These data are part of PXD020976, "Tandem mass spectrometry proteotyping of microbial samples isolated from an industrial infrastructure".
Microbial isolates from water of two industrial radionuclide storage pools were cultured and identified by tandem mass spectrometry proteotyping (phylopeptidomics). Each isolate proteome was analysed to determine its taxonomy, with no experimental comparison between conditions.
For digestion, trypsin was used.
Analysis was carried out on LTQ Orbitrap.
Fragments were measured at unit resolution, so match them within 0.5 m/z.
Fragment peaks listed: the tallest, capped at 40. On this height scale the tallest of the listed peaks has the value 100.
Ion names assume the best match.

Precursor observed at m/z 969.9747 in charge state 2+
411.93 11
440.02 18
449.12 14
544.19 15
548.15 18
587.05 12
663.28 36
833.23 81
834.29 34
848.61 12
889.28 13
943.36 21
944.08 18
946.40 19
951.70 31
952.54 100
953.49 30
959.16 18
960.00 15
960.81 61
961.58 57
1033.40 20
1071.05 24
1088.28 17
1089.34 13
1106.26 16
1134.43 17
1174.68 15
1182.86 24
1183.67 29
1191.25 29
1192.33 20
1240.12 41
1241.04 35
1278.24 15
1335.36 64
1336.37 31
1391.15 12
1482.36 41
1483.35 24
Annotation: b4-NH3 (440.02), y4 (449.12), y5 (548.15), b5-NH3 (587.05), y6 (663.28), y8 (833.23), y8 isotope (834.29), y17++ (848.61), b9-NH3 (889.28), y9 (946.40), prec-H2O++ (960.81), y10 (1033.40), b11-H2O (1088.28), b11 (1106.26), y11 (1134.43), y12 (1191.25), y12 isotope (1192.33), y14 (1335.36), y14 isotope (1336.37), y15 (1482.36), y15 isotope (1483.35)
Suggested sequence: QDNVFGSGTSLGLDVNTSK, probability 99%
Molecular formula: C81H131N23O32
Matched intensity: 53%
Cleavages seen: 11 of 18
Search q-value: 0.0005
Precursor neutral mass: 1937.935 Da